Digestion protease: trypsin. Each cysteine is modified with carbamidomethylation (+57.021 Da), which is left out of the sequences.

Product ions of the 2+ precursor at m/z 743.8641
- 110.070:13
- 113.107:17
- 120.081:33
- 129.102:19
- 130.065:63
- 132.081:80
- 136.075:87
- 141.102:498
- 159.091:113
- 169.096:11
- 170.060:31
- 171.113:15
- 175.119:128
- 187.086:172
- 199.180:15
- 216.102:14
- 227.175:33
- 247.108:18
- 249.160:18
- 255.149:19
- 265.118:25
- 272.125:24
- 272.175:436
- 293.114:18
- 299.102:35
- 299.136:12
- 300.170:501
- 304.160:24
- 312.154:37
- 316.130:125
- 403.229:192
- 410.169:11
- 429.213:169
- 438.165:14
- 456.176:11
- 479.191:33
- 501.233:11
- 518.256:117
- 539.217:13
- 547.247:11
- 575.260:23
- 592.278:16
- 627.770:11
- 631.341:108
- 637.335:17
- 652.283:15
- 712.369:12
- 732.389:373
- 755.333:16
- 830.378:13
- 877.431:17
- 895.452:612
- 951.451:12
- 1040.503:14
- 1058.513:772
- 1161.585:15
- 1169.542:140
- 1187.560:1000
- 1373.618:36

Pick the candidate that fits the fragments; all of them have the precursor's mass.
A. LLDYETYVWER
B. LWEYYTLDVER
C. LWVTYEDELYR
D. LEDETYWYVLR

LWEYYTLDVER, candidate B.

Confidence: secure, 99%
Peak identities: 136.075 -> Y immonium; 159.091 -> W immonium; 175.119 -> y_1; 247.108 -> int(YT-18); 265.118 -> int(YT); 272.175 -> a_2; 293.114 -> int(EY); 300.170 -> b_2; 304.160 -> y_2; 316.130 -> int(WE); 403.229 -> y_3; 429.213 -> b_3; 438.165 -> int(EYY-18); 456.176 -> int(EYY); 479.191 -> int(WEY); 501.233 -> y_4-17; 518.256 -> y_4; 592.278 -> b_4; 631.341 -> y_5; 732.389 -> y_6; 755.333 -> b_5; 877.431 -> y_7-18; 895.452 -> y_7; 951.451 -> b_7-18; 1040.503 -> y_8-18; 1058.513 -> y_8; 1169.542 -> y_9-18; 1187.560 -> y_9